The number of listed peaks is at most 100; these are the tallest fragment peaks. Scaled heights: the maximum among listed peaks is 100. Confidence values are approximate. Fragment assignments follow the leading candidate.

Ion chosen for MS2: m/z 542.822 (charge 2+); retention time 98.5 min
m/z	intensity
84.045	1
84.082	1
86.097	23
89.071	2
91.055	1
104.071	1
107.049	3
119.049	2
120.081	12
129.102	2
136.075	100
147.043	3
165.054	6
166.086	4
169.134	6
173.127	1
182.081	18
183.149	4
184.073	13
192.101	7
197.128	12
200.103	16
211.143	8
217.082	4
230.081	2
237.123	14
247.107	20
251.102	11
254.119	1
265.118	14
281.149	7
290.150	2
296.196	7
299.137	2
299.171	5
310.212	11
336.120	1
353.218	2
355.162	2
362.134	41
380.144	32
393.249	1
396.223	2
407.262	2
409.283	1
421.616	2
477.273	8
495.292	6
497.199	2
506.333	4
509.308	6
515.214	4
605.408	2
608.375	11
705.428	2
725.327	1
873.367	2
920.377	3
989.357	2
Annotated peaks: y1 +Y at 182.081, y2 +V at 281.149, y4 +PV at 477.273, b2 +AQ at 200.103, b3 +V at 299.171, b4 +P at 396.223, b5 +I at 509.308, b6 +V at 608.375, b7 +P at 705.428, int. VP-CO at 169.134, int. PI-CO at 183.149, int. VP at 197.128, int. PI at 211.143, int. VPV at 296.196, int. VPI at 310.212, int. PIVP at 407.262, int. VPIV at 409.283, int. PIVPV at 506.333, Imm-Q-NH3 at 84.045, Imm-L/I at 86.097, Imm-Y at 136.075
Suggested sequence: AQVPIVPVVY - very high
Modifications: none
Monoisotopic mass: 1083.6328 Da
Matched intensity: 53%
Cleavages seen: 8 of 9
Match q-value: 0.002
From protein: 1-acyl-sn-glycerol-3-phosphate acyltransferase beta (AGPAT2, O15120)
Location: 195-204
Organism: Homo sapiens
Neutral mass: 1083.629 Da
Residues whose order the peaks leave open: A1-Q2

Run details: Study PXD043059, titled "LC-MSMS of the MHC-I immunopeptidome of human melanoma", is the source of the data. Sample species: Homo sapiens. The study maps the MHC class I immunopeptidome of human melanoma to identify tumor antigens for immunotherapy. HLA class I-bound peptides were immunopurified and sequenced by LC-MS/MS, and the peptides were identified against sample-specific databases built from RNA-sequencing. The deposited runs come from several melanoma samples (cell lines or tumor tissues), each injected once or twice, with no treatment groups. Recorded for this sample: extract: MHC class I immunoprecipitated peptides. The workflow contained no protease digestion step. Note that the instrument was orbitrap.